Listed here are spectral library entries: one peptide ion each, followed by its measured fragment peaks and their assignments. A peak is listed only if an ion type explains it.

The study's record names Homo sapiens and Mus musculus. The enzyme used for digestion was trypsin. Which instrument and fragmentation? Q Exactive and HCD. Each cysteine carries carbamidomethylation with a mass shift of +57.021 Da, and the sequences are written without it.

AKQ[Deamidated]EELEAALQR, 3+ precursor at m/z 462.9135
102.055,"500" imm. E
157.134,"441" internal AL-CO
175.119,"503" y1
185.129,"152" internal AL
200.139,"152" b2
215.139,"118" internal EL-CO
243.133,"120" internal EL
286.150,"227" y2-NH3
303.178,"557" y2
416.262,"768" y3
487.299,"753" y4
558.336,"999" y5
587.267,"275" b5
669.371,"188" y6-H2O
687.382,"296" y6
700.350,"196" b6
829.398,"120" b7
Reliability: 0.95

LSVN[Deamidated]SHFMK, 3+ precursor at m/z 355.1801
110.071,"193" imm. H
120.081,"93" imm. F
129.102,"230" y1-H2O
130.086,"168" y1-NH3
147.113,"276" y1
173.128,"225" a2
201.124,"148" b2
278.154,"97" y2
322.115,"155" internal N[Deamidated]SH-H2O
325.160,"128" y5 2+
340.126,"386" internal N[Deamidated]SH
372.167,"123" internal SHF
382.674,"192" y6 2+
425.221,"195" y3
432.208,"48" y7 2+
487.194,"430" internal N[Deamidated]SHF
562.282,"127" y4
649.314,"241" y5
746.332,"92" y6-H2O
747.319,"84" y6-NH3
764.341,"999" y6
Reliability: 0.99